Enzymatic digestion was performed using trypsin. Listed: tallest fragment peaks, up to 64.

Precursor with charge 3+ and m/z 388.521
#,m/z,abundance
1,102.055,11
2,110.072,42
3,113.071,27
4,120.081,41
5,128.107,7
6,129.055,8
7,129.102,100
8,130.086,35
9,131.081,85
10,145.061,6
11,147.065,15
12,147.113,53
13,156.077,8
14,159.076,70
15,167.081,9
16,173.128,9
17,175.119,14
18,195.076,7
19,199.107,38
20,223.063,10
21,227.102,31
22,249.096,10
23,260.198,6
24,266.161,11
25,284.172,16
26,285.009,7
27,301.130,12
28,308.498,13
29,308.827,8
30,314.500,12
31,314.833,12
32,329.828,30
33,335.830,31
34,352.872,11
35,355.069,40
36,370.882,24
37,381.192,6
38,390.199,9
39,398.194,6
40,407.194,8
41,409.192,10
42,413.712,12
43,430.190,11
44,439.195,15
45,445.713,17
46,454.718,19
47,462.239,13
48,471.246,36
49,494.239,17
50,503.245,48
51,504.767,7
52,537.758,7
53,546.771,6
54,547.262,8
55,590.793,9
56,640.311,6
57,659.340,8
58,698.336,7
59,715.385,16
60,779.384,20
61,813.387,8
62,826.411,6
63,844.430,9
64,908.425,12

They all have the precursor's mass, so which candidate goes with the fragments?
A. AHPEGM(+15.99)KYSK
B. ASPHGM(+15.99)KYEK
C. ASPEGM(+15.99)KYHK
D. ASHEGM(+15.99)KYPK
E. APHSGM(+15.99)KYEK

Select C (ASPEGM(+15.99)KYHK).

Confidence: near certain
Peak annotations:
102.055 → E immonium
110.072 → H immonium
129.102 → y1-H2O
130.086 → y1-NH3
131.081 → a2
147.113 → y1
159.076 → b2
266.161 → y2-H2O
284.172 → y2
335.830 → y8(3+)
390.199 → y6(2+)
445.713 → y7-H2O(2+)
454.718 → y7(2+)
471.246 → y8-CH4SO(2+)
494.239 → y8-H2O(2+)
503.245 → y8(2+)
537.758 → y9-H2O(2+)
715.385 → y6-CH4SO
779.384 → y6
844.430 → y7-CH4SO
908.425 → y7